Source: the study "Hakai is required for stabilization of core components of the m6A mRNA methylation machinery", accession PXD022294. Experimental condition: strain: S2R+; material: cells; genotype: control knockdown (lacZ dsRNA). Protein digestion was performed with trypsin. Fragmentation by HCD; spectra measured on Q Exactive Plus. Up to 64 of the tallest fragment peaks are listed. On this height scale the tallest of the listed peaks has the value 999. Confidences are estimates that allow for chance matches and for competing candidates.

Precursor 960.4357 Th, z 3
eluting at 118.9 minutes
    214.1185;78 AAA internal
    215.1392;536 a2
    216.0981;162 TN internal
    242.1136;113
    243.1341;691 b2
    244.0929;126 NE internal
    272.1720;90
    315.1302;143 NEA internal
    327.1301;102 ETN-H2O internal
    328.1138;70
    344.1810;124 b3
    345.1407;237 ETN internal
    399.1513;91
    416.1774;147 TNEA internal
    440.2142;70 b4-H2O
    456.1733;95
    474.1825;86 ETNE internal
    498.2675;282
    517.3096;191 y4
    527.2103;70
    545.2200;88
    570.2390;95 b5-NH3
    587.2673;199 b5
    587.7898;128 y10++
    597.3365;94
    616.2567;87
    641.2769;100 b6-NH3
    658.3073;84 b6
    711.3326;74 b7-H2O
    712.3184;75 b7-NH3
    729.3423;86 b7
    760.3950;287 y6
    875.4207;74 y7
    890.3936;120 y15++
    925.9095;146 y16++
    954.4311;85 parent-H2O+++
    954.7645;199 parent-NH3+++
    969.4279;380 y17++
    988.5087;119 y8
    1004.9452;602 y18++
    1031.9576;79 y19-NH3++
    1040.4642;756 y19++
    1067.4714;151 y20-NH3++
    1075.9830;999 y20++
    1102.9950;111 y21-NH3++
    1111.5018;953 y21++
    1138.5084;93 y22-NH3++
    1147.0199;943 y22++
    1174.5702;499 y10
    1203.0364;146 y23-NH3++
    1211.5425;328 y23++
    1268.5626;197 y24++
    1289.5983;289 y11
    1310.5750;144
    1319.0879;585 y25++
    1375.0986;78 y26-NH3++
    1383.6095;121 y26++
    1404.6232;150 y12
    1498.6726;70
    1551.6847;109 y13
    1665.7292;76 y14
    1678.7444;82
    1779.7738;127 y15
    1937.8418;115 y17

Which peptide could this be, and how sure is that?
* IETNEAAAAASANNFDDGELDQDRVDK | high, 99%

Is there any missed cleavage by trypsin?
Missed cleavages: 1; C-terminal to R24.

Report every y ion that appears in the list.
y4, y6, y7, y8, y10, y11, y12, y13, y14, y15, y16, y17, y18, y19, y20, y21, y22, y23, y24, y25 and y26.

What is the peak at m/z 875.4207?
At m/z 875.4207 the ion is y7, which denotes the last 7 residues (DQDRVDK), charge 1+.

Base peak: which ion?
It is y20++ at m/z 1075.9830: the last 20 residues (AAASANNFDDGELDQDRVDK), charge 2+.